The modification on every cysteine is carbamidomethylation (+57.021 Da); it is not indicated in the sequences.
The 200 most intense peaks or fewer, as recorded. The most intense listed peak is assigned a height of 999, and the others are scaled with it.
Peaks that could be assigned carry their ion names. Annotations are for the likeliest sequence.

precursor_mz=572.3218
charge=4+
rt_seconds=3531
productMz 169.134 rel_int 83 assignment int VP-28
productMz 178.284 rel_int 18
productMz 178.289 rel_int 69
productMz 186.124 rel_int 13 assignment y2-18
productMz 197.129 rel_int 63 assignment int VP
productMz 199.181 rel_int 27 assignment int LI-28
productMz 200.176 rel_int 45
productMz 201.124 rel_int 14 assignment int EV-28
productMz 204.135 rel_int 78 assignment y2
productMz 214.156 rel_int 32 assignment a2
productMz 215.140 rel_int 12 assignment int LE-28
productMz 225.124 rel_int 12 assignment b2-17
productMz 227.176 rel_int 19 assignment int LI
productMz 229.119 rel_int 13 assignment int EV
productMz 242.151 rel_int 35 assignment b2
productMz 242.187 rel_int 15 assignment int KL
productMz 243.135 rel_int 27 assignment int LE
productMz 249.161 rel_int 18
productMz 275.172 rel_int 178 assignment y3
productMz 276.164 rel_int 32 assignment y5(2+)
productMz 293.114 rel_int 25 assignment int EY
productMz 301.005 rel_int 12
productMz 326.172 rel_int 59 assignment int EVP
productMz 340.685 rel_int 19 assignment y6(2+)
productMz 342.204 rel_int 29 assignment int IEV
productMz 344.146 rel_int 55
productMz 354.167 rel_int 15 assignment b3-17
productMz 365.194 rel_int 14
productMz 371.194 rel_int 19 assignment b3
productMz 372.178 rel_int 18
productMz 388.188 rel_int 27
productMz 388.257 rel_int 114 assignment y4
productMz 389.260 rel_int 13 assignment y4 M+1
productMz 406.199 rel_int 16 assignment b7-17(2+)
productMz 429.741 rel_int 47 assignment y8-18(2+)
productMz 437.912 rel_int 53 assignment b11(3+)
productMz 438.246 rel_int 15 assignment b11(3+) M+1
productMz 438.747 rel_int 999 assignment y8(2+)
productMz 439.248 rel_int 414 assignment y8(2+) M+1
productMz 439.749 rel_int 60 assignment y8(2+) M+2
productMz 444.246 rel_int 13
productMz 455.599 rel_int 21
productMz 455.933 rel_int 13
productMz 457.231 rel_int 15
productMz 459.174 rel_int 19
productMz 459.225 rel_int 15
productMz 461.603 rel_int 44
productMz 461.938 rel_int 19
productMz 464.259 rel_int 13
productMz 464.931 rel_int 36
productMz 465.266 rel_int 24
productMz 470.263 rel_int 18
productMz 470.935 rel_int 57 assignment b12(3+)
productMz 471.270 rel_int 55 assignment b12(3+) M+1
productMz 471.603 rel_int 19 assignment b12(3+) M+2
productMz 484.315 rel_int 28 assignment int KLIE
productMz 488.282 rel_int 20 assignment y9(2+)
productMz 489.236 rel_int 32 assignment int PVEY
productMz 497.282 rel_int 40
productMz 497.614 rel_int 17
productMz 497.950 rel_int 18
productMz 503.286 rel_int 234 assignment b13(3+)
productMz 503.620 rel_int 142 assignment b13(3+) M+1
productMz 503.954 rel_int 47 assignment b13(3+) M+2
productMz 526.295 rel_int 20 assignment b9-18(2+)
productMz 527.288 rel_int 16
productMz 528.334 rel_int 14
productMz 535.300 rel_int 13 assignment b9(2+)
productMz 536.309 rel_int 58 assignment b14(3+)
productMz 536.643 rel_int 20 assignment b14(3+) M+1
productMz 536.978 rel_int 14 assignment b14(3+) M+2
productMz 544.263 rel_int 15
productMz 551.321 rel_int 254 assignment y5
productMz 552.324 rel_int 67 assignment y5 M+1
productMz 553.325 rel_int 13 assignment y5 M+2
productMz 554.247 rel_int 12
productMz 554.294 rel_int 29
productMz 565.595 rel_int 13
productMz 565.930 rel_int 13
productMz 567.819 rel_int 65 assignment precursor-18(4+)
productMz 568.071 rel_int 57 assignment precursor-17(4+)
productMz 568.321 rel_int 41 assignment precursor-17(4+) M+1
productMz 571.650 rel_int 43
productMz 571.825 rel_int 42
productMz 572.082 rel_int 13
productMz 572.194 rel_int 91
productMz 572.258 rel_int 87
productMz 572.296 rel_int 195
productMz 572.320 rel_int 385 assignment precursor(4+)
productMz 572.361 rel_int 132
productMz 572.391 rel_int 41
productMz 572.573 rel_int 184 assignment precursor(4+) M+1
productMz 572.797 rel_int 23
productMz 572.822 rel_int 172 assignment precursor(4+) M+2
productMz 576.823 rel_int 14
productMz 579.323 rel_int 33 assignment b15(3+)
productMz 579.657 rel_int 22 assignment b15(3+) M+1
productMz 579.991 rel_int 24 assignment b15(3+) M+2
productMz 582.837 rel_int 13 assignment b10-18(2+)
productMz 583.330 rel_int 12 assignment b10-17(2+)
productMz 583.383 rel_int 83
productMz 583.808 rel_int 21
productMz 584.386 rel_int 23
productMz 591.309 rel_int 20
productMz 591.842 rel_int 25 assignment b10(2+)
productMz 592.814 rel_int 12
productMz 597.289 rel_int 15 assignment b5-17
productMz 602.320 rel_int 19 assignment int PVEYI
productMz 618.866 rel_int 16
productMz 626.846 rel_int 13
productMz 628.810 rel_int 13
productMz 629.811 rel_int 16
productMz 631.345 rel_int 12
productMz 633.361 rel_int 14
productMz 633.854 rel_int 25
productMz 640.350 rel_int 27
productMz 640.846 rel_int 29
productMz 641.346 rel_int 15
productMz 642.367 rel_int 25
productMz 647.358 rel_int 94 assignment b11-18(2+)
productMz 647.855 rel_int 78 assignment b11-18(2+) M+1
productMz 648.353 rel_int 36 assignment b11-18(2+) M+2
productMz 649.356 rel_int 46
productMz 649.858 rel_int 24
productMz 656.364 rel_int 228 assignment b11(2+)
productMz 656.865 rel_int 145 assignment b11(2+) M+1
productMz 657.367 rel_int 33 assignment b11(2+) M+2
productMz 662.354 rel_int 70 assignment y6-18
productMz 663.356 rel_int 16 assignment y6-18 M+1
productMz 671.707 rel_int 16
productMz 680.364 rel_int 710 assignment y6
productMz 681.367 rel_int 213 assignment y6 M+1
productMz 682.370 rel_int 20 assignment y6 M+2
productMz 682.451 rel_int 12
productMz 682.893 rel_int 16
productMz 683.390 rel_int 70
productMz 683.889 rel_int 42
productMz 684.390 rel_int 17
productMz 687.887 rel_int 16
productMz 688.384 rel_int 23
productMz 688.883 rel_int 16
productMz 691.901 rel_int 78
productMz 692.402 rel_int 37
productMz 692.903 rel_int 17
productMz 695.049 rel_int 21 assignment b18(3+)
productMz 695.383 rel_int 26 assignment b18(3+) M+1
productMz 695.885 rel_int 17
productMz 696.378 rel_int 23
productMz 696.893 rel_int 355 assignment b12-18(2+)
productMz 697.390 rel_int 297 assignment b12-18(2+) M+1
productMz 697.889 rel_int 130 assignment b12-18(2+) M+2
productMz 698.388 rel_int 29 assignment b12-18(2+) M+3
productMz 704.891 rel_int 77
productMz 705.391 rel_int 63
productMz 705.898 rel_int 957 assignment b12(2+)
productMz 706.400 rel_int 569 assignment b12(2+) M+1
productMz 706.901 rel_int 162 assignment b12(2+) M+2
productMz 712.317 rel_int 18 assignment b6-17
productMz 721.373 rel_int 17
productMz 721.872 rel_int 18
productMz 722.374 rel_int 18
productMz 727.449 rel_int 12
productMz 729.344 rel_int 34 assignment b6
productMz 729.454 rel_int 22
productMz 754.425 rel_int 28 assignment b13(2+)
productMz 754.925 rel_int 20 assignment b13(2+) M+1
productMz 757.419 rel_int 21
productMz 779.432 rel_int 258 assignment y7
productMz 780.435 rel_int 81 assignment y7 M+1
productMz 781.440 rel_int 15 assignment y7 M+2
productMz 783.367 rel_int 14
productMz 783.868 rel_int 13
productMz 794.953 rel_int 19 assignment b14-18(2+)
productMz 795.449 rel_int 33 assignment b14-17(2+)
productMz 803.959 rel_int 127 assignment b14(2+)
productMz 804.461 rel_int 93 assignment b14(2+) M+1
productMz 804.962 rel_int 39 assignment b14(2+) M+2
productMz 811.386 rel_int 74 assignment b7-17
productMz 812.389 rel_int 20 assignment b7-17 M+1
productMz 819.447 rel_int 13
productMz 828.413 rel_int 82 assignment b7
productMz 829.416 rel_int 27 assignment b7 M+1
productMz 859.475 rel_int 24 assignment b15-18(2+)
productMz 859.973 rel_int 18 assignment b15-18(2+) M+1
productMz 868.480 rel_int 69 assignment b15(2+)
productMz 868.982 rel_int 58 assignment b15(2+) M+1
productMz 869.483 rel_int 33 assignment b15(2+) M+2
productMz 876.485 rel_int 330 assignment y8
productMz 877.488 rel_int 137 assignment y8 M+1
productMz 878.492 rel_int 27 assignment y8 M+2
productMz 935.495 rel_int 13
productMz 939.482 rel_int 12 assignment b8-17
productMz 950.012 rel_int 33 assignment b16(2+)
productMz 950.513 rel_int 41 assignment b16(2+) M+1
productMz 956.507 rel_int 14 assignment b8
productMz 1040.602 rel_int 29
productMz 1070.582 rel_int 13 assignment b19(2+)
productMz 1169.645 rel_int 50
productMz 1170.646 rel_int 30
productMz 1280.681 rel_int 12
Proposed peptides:
1. QLEKDDVKLIEVPVEYIAGK 99%
Molecular formula: C104H172N24O33
Theoretical neutral mass: 2285.2519 Da
Share of listed intensity explained: 80%
Bond coverage: 16 of 19
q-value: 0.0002
Protein match: DNA-directed RNA polymerase subunit beta (rpoB, P0A8V4)
Residues: 276-295
Neutral mass: 2285.258 Da
Residues whose order the peaks leave open: Q1-L2, K4-D6

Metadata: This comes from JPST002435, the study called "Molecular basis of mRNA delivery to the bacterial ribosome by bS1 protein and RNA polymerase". The biological material was derived from Escherichia coli. Conditions of this sample: fraction: peptide SEC fraction 7. Proteolytic enzyme: trypsin. Peptides were fragmented with HCD and the spectra were recorded on Orbitrap Fusion Lumos.